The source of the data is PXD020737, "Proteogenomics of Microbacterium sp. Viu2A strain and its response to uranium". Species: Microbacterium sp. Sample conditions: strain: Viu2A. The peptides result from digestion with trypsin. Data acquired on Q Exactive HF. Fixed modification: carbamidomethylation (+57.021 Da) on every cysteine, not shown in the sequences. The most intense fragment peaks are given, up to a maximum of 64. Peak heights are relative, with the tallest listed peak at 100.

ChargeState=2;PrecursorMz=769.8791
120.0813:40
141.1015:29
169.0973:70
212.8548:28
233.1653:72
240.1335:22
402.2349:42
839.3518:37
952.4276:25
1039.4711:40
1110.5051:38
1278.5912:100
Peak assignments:
m/z 120.08: immonium F
m/z 141.10: internal PA-28
m/z 169.10: internal PA
m/z 233.17: a(2)
m/z 240.13: internal PAA
m/z 839.35: y(7)
m/z 952.43: y(8)
m/z 1039.47: y(9)
m/z 1110.51: y(10)
m/z 1278.59: y(12)
Match: FIPAASLEEEGYGR
Est. probability: 0.90
Modified residues: none
Error: +1.5 ppm
Cleavages seen: 5 of 13
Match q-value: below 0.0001
Protein: Peptide methionine sulfoxide reductase MsrB (msrB, A0AAJ5VB34)
Measured neutral mass: 1537.744 Da
Residues the ladder does not order: F1-I2, P3-A4, E8-R14